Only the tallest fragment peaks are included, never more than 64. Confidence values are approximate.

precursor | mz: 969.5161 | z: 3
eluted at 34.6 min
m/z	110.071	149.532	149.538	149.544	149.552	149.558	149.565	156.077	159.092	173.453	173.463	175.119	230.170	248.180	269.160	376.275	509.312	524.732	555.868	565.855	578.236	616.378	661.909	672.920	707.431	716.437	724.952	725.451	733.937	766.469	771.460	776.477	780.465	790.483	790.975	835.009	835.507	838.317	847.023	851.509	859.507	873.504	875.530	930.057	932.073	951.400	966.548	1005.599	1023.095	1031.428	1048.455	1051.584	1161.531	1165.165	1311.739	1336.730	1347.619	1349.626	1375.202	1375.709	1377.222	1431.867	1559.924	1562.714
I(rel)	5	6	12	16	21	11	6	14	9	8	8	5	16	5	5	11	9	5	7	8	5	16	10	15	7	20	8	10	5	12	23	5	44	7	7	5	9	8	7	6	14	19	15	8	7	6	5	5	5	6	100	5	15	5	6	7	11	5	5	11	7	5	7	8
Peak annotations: [(159.092, "immonium W"), (175.119, "y1"), (230.170, "tag ion"), (509.312, "b5++"), (524.732, "y8++"), (565.855, "b6++"), (578.236, "y4"), (616.378, "b7++"), (672.920, "b8++"), (707.431, "b9-H2O++"), (716.437, "b9++"), (771.460, "b10-H2O++"), (780.465, "b10++"), (838.317, "y6"), (873.504, "b11++"), (951.400, "y7"), (1031.428, "y8-NH3"), (1048.455, "y8"), (1161.531, "y9"), (1165.165, "b16++"), (1347.619, "y10"), (1431.867, "b9"), (1559.924, "b10"), (1562.714, "y12")]
Match: [TMT6plex]-LMK[TMT6plex]GEITLSQWIPLMEENC[Carbamidomethyl]R (confidence 99%)
Formula: C122[13C]8H214N30[15N]2O36S3; Precursor mass error: -0.2 ppm; Intensity explained: 53%; Protein match: Bifunctional epoxide hydrolase 2 (EPHX2, P34913); Residues: 53-72; Protein's organism: Homo sapiens; Measured neutral mass: 2905.526 Da; Stretches of unproven order: L1-E5, M15-E16, E17-C19

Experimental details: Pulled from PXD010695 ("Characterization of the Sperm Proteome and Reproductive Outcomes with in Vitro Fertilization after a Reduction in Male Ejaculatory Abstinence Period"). Sample source (organism): Homo sapiens. Sample details: material: sperm from semen; clinical group: normal. Proteolysis was carried out with trypsin. Instrument: Orbitrap Fusion; fragmentation: HCD.